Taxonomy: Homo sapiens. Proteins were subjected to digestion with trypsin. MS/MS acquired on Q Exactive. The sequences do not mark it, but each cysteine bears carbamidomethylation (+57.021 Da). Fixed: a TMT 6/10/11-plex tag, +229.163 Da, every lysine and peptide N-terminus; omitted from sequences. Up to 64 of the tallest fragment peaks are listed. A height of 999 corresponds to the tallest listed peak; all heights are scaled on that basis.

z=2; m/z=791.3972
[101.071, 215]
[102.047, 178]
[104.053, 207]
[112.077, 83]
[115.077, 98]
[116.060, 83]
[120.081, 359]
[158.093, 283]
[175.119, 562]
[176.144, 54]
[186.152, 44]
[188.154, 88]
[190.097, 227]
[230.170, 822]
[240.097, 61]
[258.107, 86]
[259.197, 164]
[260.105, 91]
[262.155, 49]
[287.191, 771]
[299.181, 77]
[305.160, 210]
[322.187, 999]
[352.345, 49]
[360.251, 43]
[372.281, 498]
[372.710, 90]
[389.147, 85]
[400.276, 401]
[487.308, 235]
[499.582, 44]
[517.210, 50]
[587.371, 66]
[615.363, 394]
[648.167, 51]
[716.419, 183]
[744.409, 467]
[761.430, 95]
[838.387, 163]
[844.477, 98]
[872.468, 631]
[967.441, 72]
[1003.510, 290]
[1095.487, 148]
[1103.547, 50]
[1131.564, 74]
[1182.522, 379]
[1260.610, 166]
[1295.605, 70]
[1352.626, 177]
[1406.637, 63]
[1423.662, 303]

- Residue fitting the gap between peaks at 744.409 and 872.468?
  Observed difference: 128.059. Matching residue: glutamine (Q). Residue mass: 128.059.

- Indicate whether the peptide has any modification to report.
  No, there is none to report.

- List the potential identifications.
  #1 GISQEQMQEFR	near certain

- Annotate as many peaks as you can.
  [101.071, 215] immonium Q
[102.047, 178] ?
[104.053, 207] immonium M
[112.077, 83] ?
[115.077, 98] ?
[116.060, 83] ?
[120.081, 359] immonium F
[158.093, 283] y1-17
[175.119, 562] y1
[176.144, 54] ?
[186.152, 44] ?
[188.154, 88] ?
[190.097, 227] ?
[230.170, 822] tag ion
[240.097, 61] int QE-18
[258.107, 86] int QE
[259.197, 164] a1
[260.105, 91] int QM
[262.155, 49] ?
[287.191, 771] b1
[299.181, 77] ?
[305.160, 210] y2-17
[322.187, 999] y2
[352.345, 49] ?
[360.251, 43] ?
[372.281, 498] a2
[372.710, 90] ?
[389.147, 85] int EQM
[400.276, 401] b2
[487.308, 235] b3
[499.582, 44] ?
[517.210, 50] int QEQM
[587.371, 66] a4
[615.363, 394] b4
[648.167, 51] ?
[716.419, 183] ?
[744.409, 467] b5
[761.430, 95] ?
[838.387, 163] y6
[844.477, 98] a6
[872.468, 631] b6
[967.441, 72] ?
[1003.510, 290] b7
[1095.487, 148] y8
[1103.547, 50] ?
[1131.564, 74] b8
[1182.522, 379] y9
[1260.610, 166] b9
[1295.605, 70] y10
[1352.626, 177] ?
[1406.637, 63] ?
[1423.662, 303] ?

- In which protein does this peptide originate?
  Alpha-actinin-4 (ACTN4, O43707), residues 761 to 771.

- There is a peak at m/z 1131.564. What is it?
  It is b8 at m/z 1131.564: the first 8 residues (GISQEQMQ), charge 1+.

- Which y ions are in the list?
  y1, y2, y6, y8, y9 and y10.